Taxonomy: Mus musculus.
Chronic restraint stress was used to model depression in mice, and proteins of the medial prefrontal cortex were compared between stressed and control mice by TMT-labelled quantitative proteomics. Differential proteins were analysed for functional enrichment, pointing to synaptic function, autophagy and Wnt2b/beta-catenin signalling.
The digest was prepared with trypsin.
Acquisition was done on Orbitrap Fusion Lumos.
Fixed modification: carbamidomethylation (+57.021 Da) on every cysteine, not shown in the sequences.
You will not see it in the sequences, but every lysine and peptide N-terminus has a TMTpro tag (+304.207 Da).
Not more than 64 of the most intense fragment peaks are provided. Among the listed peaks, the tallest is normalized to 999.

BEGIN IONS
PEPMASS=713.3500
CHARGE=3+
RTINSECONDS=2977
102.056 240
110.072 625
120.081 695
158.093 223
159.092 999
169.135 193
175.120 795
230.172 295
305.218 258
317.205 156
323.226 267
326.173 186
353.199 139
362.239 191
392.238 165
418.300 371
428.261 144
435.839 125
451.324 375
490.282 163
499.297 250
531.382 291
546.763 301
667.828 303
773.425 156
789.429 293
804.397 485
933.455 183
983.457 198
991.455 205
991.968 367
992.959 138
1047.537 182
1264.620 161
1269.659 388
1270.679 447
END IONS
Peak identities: 102.056 E immonium | 158.093 y1-NH3 | 159.092 W immonium | 175.120 y1 | 305.218 cleaved tag | 353.199 b3(2+) | 546.763 b6(2+) | 667.828 b8(2+) | 804.397 y5
Candidate: REDEEEIEWWWAR (fairly high, 90%)
Theoretical neutral mass: 2137.0190 Da | Mass error: +4.3 ppm | Cleavages seen: 4 of 12 | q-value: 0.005 | Residues the ladder does not order: R1-D3, I7-E8, W9-A12